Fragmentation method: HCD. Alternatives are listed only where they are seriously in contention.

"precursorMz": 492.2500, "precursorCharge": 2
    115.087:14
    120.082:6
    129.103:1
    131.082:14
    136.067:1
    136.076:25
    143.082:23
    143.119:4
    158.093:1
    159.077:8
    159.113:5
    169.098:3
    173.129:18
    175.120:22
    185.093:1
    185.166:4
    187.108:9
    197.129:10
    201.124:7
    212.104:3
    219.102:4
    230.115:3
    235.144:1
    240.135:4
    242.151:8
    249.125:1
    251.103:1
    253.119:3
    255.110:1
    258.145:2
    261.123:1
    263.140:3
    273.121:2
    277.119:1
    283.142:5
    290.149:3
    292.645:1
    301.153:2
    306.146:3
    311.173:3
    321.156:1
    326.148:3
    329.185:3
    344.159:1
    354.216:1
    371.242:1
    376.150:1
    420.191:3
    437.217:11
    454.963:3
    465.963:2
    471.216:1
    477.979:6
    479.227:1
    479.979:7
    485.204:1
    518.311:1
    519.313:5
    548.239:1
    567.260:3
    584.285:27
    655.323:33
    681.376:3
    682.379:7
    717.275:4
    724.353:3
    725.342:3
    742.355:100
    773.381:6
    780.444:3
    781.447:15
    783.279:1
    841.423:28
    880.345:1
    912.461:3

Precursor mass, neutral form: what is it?
The calculation (m/z − 1.00728) × 2 returns 982.485 Da.

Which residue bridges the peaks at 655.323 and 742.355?
The gap amounts to 87.032; the matching residue is serine (S) at residue mass 87.032.

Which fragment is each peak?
[(175.120, "y1"), (290.149, "y2"), (437.217, "y3"), (584.285, "y4"), (292.645, "y4++"), (655.323, "y5"), (742.355, "y6"), (841.423, "y7"), (912.461, "y8"), (143.082, "b2"), (242.151, "b3"), (329.185, "b4"), (158.093, "y1-NH3"), (273.121, "y2-NH3"), (420.191, "y3-NH3"), (567.260, "y4-NH3"), (311.173, "b4-H2O"), (115.087, "a2"), (131.082, "internal SA-CO"), (159.077, "internal SA"), (159.113, "internal VS-CO"), (169.098, "internal VS-H2O"), (187.108, "internal VS"), (240.135, "internal AVS-H2O"), (258.145, "internal AVS"), (306.146, "internal SAF"), (120.082, "imm F")]

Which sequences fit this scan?
* AAVSAFFDR: 90%

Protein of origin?
HSPB1-associated protein 1 (HSPBAP1, Q96EW2), residues 327 to 335.

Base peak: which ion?
The peak at m/z 742.355 belongs to y6, i.e. the last 6 residues (SAFFDR), charge 1+.